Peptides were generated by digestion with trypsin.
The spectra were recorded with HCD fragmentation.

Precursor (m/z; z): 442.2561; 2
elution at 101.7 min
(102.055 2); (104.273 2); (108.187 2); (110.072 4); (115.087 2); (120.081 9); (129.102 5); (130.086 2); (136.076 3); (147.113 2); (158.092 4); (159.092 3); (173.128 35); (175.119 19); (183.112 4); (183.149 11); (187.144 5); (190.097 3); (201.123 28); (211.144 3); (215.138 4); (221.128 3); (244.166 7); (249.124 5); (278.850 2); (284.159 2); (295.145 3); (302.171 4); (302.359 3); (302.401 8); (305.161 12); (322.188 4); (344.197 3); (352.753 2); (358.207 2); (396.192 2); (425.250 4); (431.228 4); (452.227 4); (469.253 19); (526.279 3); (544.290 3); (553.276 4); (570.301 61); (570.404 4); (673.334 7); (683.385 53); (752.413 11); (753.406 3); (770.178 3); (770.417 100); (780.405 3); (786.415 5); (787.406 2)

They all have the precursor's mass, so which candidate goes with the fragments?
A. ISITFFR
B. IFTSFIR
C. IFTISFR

ISITFFR, choice A.

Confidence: 99%
Assignments: y6 770.417 | y4 570.301 | y5 683.385 | a2 173.128 | b2 201.123 | y1 175.119 | y3 469.253 | y2-NH3 305.161 | y6-H2O 752.413 | imm. F 120.081 | internal IT-CO 187.144 | internal TF 249.124 | y3-NH3 452.227 | y4-NH3 553.276 | y1-NH3 158.092 | b2-H2O 183.112 | internal IT 215.138 | y2 322.188 | internal SIT 302.171 | y6-H2O iso1 753.406 | internal FF 295.145 | internal TF-CO 221.128 | internal SIT-H2O 284.159 | internal TFF 396.192